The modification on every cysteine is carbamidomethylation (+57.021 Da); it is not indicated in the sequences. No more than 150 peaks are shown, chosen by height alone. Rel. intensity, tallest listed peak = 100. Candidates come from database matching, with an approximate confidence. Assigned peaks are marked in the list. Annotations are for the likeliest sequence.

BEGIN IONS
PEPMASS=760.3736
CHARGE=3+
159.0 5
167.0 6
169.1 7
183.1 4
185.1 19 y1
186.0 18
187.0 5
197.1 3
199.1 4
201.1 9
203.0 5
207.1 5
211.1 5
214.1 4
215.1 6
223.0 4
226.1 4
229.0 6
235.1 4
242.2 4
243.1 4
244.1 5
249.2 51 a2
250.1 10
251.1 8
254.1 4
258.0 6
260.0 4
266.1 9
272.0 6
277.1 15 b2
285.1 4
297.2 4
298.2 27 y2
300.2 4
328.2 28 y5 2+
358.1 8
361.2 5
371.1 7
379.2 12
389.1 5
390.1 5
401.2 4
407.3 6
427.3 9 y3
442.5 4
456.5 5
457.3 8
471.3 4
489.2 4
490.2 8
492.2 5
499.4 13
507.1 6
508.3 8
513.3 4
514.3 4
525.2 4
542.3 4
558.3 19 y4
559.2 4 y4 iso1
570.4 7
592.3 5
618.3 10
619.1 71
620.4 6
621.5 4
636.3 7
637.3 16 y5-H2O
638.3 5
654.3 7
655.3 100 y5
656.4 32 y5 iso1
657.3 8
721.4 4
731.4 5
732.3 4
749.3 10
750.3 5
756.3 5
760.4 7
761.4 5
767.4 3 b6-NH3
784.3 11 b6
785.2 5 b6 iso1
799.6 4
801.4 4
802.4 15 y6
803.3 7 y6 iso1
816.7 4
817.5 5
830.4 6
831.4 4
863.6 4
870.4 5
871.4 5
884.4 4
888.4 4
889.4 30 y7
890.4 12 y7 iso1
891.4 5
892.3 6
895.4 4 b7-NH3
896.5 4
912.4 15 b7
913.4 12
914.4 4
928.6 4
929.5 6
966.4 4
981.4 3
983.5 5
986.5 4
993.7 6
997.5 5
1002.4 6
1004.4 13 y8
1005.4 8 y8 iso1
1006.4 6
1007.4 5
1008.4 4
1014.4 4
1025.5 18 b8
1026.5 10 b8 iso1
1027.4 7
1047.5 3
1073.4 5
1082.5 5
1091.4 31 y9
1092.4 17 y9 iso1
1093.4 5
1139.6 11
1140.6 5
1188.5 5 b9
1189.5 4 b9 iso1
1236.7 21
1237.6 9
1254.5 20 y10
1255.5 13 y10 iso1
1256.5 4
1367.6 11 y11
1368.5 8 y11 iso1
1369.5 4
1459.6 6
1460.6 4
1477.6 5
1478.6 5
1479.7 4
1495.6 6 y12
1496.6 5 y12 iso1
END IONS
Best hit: YLEQLHQLYSDSFPMELR(+10.01)
Posterior probability: 99%
PTMs: a heavy SILAC label on R18; Theoretical neutral mass: 2278.0968 Da; Error: +1.0 ppm; Explained intensity: 45%; Bond coverage: 13 of 17; Protein's organism: Homo sapiens; Precursor neutral mass: 2278.099 Da; Residues the ladder does not order: Y1-L2, E3-H6

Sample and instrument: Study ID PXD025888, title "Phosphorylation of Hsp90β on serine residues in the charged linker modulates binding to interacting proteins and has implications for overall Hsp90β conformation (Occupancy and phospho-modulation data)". Sample species: Homo sapiens. The data come from Orbitrap Fusion. Expect fragment mass errors of up to 0.5 m/z.